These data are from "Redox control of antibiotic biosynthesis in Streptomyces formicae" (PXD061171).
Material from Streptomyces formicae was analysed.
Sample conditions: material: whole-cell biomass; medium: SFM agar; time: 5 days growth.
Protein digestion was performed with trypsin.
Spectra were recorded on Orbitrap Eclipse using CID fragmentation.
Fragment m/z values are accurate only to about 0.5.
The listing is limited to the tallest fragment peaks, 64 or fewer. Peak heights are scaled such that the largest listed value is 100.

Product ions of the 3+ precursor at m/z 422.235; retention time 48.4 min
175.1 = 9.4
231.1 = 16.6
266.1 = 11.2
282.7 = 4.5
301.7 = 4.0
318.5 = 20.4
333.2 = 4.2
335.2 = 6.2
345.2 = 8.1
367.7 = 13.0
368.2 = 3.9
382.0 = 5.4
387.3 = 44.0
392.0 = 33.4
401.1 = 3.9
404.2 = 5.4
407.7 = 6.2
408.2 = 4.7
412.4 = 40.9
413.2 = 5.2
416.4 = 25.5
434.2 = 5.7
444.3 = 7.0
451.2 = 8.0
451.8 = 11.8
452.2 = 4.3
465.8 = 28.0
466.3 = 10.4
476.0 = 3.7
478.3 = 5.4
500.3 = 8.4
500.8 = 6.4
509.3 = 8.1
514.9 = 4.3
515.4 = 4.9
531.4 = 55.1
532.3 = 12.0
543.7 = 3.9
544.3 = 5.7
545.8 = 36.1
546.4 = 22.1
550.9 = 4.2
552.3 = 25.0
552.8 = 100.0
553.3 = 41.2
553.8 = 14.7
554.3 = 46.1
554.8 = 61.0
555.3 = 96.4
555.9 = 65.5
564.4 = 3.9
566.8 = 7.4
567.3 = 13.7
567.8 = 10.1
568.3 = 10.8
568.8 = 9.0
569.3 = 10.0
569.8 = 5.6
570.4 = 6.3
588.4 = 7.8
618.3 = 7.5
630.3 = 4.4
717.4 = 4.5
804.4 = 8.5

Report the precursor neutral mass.
1263.683 Da, i.e. (m/z − 1.00728) × 3.

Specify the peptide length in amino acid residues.
Peptide length = 7 residues.

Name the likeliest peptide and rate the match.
{"[+304.2071]-RWSPVC[+57.0215]R": "99%"}

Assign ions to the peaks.
175.1 = y1, 231.1 = b1++, 266.1 = y4++, 335.2 = y2, 367.7 = b3++, 434.2 = y3, 465.8 = b5++, 531.4 = y4, 532.3 = y4 isotope, 545.8 = b6++, 618.3 = y5, 630.3 = b2-NH3, 717.4 = b3-NH3, 804.4 = y6

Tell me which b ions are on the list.
b1, b3, b5 and b6.